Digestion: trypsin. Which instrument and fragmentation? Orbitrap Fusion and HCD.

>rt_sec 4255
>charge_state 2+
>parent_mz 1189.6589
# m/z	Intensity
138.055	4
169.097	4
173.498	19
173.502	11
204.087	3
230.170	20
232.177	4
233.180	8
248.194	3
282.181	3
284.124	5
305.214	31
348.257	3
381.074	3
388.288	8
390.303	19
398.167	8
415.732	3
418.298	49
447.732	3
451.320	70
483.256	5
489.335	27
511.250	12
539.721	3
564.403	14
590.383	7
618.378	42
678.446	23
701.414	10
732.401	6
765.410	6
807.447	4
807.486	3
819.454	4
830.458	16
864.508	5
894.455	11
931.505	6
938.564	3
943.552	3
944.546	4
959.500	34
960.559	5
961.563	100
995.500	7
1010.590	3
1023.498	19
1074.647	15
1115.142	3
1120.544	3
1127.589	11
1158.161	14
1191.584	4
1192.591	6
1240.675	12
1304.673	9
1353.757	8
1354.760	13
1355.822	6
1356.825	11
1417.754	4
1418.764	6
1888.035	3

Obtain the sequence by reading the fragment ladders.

A neutral mass of 2377.303 Da follows from the precursor at m/z 1189.6589 with charge 2+.

y ions read from the C-terminal end; the starting point is water plus a proton (19.018):
y1 451.320: +432.302 = K(+304.21)
y2 564.403: +113.083 = L/I
y3 678.446: +114.043 = N
y4 807.486: +129.040 = E
y5 864.508: +57.022 = G
y6 961.563: +97.055 = P
y7 1074.647: +113.084 = L/I
y? 1355.822: +281.175 = an open gap
The whole peptide (MH+) lies 1022.49 above the last y ion, matching an open gap

b-ion ladder, read starting at the N-terminus, from a single proton (1.007):
b1 418.298: +417.291 = L/I with the terminal +304.21
b2 489.335: +71.037 = A
b3 618.378: +129.043 = E
b4 765.410: +147.032 = M(+15.99)
b5 894.455: +129.045 = E
b6 1023.498: +129.043 = E
b7 1120.544: +97.046 = P
b8 1191.584: +71.040 = A
b9 1304.673: +113.089 = L/I
b10 1417.754: +113.081 = L/I

The spectrum is assigned to [+304.2071]-LAEM[+15.9949]EEPALLPGENIK[+304.2071], calculated mass 2377.306 Da. Caveat: nothing in these steps tells L from I.

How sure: confident
Annotation:
y6	961.563
y1	451.320
b1	418.298
b3	618.378
b6-CH4SO	959.500
tag ion	305.214
b2	489.335
y3	678.446
b6	1023.498
a1	390.303
b5-CH4SO	830.458
y7	1074.647
y2	564.403
b10-CH4SO isotope	1354.760
PGENI internal	511.250
b9-CH4SO	1240.675
b8-CH4SO	1127.589
b5	894.455
b4-CH4SO	701.414
b9	1304.673
b10-CH4SO	1353.757
PGEN internal	398.167
a3	590.383
a6	995.500
b10 isotope	1418.764
y10	1355.822
b4	765.410
PGE internal	284.124
y5	864.508
b10	1417.754
PA internal	169.097
b8	1191.584
PAL internal	282.181
y4	807.486
y6-H2O	943.552
b7	1120.544